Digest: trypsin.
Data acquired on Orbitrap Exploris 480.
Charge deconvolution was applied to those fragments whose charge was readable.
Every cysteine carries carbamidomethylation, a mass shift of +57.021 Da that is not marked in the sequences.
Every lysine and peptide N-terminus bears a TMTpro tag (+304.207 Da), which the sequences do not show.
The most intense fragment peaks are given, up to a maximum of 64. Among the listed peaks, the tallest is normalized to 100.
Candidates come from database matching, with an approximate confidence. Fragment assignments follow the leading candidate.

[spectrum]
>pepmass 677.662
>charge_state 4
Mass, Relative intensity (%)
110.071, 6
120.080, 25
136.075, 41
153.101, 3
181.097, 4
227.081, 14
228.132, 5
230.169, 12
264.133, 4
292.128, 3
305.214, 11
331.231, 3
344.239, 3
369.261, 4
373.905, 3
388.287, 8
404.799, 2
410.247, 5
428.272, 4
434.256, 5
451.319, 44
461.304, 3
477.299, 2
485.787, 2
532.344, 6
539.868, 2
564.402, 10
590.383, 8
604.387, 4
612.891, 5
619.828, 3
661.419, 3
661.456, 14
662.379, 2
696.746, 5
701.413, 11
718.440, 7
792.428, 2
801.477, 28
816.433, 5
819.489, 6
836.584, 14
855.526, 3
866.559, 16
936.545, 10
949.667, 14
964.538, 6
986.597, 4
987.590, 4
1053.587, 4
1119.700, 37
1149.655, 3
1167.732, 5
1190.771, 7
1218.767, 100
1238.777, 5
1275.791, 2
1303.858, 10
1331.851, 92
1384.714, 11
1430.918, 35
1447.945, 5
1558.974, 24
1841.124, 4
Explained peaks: b6+ = 1218.767; b7+ = 1331.851; y1+ = 451.319; imm(Y) = 136.075; b5+ = 1119.700; b8+ = 1430.918; b9+ = 1558.974; b2+ = 866.559; y3+ = 661.456; cleaved tag = 305.214; y2+ = 564.402; a7+ = 1303.858; a6+ = 1190.771; internal-VQ = 228.132; b1+ = 434.256; internal-QY-CO = 264.133; internal-T(-h2o)P = 181.097; y7+ = 986.597; y5-NH3+ = 855.526; internal-T(-h2o)P-CO = 153.101; y3++ = 331.231; y8+ = 1149.655; internal-QY = 292.128
Sequence: EKPVGVIVQYGGQT(-h2o)PLK (0.85)
Molecular formula: C107[13C]21H210N24[15N]6O32; Backbone bonds with an ion: 11 of 16; Neutral mass: 2706.619 Da; Order not fixed by the main ion series: P3-G5, G11-T14